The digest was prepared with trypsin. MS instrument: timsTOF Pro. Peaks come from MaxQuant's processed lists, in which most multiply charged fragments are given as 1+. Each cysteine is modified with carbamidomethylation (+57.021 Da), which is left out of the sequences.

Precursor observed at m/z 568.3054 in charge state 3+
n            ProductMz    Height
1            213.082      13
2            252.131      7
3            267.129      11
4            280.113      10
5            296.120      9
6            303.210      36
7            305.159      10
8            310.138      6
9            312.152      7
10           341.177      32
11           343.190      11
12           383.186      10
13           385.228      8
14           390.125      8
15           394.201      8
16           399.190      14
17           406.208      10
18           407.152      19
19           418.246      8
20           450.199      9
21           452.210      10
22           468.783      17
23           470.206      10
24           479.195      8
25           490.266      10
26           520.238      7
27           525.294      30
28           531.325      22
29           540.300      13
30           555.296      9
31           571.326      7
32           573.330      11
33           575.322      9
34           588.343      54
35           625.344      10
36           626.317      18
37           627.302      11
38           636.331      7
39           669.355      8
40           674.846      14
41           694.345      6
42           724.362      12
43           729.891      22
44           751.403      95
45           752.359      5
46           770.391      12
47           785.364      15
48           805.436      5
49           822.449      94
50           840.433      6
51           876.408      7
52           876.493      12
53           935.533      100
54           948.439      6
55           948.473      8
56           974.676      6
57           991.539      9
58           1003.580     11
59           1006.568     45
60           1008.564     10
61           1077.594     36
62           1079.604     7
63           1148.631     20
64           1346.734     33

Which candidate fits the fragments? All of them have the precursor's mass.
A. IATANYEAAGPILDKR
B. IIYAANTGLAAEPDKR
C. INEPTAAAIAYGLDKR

C - INEPTAAAIAYGLDKR. Series b and y, matched ions: 3 for A, 2 for B and 13 for C.

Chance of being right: 99%
Peak labels: 303.210: y2, 418.246: y3, 531.325: y4, 571.326: y5-17, 588.343: y5, 625.344: y12^2, 626.317: b6, 729.891: y14-17^2, 751.403: y6, 805.436: y7-17, 822.449: y7, 935.533: y8, 1006.568: y9, 1077.594: y10, 1148.631: y11, 1346.734: y13